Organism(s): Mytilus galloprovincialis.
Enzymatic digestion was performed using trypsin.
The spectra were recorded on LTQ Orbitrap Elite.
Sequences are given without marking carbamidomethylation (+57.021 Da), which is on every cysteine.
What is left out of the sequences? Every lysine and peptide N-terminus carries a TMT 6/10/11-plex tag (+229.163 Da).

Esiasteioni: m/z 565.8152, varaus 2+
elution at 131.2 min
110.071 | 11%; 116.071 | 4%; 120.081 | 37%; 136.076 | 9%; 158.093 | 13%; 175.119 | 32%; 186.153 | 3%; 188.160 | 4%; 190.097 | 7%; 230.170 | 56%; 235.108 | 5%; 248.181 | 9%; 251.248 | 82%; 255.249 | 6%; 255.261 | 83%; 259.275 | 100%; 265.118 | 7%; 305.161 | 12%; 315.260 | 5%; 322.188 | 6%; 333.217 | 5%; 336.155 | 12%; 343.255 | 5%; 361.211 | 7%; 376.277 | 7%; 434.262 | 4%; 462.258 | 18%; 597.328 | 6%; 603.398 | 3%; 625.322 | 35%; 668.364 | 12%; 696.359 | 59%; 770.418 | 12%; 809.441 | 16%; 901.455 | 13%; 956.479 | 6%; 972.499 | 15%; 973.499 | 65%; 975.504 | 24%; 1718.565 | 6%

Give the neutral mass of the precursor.
Subtract 1.00728 from the m/z and multiply the result by 2: 1129.616 Da.

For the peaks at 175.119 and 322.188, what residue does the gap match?
The observed gap, 147.069, agrees with the residue mass of phenylalanine (F), 147.068.

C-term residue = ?
R = arginine.

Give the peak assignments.
696.36 -> b4, 230.17 -> cleaved tag, 120.08 -> imm(F), 625.32 -> b3, 175.12 -> y1, 462.26 -> b2, 809.44 -> b5, 158.09 -> y1-NH3, 305.16 -> y2-NH3, 668.36 -> a4, 770.42 -> y6, 336.16 -> TYA internal, 136.08 -> imm(Y), 361.21 -> b1, 597.33 -> a3, 322.19 -> y2, 333.22 -> a1, 434.26 -> a2

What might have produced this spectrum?
MTYALFR 0.99